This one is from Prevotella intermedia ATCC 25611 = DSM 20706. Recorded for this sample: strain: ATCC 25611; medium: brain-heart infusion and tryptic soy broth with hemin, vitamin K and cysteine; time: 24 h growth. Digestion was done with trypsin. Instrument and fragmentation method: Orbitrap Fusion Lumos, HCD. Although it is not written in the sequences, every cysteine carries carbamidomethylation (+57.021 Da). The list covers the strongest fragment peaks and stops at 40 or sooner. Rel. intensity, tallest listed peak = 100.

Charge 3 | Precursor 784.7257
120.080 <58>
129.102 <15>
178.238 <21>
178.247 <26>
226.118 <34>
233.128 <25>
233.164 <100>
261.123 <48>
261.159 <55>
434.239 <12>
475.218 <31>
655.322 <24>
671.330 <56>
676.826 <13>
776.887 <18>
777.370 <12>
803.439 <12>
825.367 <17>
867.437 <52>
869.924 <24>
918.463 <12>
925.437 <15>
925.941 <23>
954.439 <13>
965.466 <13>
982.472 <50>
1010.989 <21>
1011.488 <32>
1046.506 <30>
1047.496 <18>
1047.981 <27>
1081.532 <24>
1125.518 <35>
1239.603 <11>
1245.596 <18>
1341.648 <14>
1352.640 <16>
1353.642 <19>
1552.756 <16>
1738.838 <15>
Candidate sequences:
1. LFAGPQWSINIGDKDFEWTK (0.90)
Modifications: none
Theoretical neutral mass: 2351.1586 Da
Error: -1.4 ppm
Matched intensity: 58%
Cleavages seen: 9 of 19
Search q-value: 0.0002
Termini: one end was not made by the enzyme
Order taken from the database: L1-F2, P5-Q6, S8-I9, N10-I11, G12-K14, D15-E17, W18-K20
Interpreted peaks: 120.080 -> immonium F; 129.102 -> y1-H2O; 226.118 -> PQ internal; 233.164 -> a2; 261.159 -> b2; 434.239 -> y3; 676.826 -> y11++; 776.887 -> y13++; 825.367 -> y6; 869.924 -> y14++; 925.437 -> y15-NH3++; 925.941 -> y15-NH3++ iso1; 982.472 -> y16++; 1010.989 -> y17++; 1011.488 -> y17++ iso1; 1046.506 -> y18++; 1125.518 -> y9; 1352.640 -> y11; 1353.642 -> y11 iso1; 1552.756 -> y13; 1738.838 -> y14